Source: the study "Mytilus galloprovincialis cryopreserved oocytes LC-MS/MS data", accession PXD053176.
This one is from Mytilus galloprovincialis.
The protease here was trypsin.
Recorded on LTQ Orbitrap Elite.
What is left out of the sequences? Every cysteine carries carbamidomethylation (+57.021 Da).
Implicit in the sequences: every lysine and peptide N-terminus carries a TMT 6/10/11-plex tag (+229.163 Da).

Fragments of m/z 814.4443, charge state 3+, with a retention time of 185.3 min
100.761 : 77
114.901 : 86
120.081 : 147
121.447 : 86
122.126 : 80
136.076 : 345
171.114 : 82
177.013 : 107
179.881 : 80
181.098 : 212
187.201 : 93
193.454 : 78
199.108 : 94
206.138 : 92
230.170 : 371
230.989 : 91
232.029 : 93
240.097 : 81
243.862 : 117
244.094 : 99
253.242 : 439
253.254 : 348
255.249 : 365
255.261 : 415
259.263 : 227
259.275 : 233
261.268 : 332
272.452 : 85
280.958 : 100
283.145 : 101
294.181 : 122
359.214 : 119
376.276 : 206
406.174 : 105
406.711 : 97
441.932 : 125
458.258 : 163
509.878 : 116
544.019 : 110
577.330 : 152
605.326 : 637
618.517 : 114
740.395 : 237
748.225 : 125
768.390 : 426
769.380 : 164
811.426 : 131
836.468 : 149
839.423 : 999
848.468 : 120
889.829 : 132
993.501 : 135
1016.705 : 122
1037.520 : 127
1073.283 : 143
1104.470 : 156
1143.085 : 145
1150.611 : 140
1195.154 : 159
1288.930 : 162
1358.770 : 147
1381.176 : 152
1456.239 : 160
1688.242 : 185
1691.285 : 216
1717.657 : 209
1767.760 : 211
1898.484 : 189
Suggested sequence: GGNFYAPTLLQDVTLDMK
Probability: 0.90
Calculated monoisotopic mass: 2440.3078 Da
Error: +1.3 ppm
Bonds covered: 8 of 17
Assignments: 120.081 = immonium F, 136.076 = immonium Y, 230.170 = cleaved tag, 359.214 = y4-18(2+), 376.276 = y1, 458.258 = b3, 577.330 = a4, 605.326 = b4, 740.395 = a5, 768.390 = b5, 836.468 = y5, 839.423 = b6, 1037.520 = b8, 1150.611 = b9